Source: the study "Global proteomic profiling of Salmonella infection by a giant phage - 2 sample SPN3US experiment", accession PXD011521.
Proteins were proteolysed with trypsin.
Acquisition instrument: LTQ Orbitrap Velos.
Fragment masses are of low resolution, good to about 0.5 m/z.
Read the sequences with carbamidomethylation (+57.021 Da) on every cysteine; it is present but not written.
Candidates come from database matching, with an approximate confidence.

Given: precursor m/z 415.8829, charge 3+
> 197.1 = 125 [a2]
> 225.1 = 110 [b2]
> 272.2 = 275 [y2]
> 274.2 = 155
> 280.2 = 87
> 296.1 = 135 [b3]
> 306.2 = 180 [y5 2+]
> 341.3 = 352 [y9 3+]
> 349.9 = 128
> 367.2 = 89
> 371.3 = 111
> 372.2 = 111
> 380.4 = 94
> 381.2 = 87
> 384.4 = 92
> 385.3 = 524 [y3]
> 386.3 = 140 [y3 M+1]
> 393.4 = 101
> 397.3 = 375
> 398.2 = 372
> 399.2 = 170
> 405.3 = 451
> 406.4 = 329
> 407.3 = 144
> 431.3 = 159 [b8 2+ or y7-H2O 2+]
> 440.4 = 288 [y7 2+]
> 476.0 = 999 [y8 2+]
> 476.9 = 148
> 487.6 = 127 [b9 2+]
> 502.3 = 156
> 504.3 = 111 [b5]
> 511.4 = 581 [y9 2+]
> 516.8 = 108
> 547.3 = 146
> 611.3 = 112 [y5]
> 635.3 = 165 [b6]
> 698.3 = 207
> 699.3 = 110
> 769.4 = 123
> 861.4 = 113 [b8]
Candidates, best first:
* (-17.03)-QLAAHMPEIPR 99%
Elemental formula: C55H88N16O15S; Calculated monoisotopic mass: 1244.6336 Da; Backbone bonds with an ion: 7 of 10; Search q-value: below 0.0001